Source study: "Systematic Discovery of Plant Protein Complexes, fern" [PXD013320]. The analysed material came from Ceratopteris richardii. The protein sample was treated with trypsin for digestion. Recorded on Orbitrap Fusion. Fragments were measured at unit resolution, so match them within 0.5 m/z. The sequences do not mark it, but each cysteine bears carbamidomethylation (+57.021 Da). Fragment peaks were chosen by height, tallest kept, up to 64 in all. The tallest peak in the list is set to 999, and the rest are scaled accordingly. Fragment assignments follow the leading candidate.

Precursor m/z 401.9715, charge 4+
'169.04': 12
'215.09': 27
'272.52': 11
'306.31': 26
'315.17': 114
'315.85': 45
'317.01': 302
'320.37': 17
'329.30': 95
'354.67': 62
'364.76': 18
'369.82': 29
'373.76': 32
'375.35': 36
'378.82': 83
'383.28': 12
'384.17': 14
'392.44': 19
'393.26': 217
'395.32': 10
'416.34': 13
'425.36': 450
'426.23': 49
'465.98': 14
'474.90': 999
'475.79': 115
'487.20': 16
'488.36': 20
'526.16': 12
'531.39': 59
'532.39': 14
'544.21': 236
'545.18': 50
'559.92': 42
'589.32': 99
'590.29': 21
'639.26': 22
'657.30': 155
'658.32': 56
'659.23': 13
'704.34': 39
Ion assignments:
  425.36 y7 2+
  474.90 y8 2+
  317.01 y8 3+
  531.39 y9 2+
  354.67 y9 3+
  559.92 y10 2+
  373.76 y10 3+
  544.21 b5
  657.30 b6
  329.30 b6 2+
  378.82 b7 2+
  639.26 b6-H2O
  369.82 b7-H2O 2+
  215.09 a2
  545.18 b5 isotope
  658.32 b6 isotope
Likeliest peptide: KNDEGLVVNTYKPK, probability 0.90
Theoretical neutral mass: 1603.8570 Da
Error: -0.0 ppm
Backbone bonds with an ion: 4 of 13
Neutral mass: 1603.857 Da